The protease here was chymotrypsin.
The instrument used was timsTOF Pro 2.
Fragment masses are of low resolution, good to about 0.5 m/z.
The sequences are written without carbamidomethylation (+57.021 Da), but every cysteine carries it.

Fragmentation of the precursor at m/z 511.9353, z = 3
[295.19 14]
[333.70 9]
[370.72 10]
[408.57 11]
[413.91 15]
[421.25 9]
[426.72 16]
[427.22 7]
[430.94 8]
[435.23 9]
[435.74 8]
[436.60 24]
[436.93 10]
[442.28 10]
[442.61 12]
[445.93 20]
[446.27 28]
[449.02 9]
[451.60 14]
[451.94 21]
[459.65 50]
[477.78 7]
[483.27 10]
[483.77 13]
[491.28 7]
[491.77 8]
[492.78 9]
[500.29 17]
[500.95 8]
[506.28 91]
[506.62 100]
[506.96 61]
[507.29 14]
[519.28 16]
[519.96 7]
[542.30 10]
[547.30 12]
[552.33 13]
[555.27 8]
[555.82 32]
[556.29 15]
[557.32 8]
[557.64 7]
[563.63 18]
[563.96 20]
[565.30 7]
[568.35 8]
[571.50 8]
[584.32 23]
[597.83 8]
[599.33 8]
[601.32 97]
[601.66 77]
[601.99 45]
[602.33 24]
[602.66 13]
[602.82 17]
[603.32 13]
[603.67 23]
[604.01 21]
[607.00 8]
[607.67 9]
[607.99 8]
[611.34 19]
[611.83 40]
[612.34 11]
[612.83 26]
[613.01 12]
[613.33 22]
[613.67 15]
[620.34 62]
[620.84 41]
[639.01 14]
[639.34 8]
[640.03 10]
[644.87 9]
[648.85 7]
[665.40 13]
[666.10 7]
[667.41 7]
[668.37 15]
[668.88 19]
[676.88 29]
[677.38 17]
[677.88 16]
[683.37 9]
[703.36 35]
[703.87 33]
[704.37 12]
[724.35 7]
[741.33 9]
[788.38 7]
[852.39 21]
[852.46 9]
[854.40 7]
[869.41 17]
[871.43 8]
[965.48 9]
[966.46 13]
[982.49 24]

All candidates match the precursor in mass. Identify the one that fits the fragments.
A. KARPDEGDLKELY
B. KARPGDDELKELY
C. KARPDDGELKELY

Option C, KARPDDGELKELY. Count of matched b and y ions: 15 for A, 13 for B and 18 for C.

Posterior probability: 0.99
Annotated peaks:
y2 295.19
y4 552.33
y5 665.40
y8 966.46
y8^2 483.77
y12^2 703.36
b5 568.35
b6 683.37
b7^2 370.72
b8 869.41
b9 982.49
b9^2 491.77
b10^2 555.82
b11^2 620.34
b12^2 676.88
b8^2 or b4-H2O 435.23
prec-H2O^3 506.28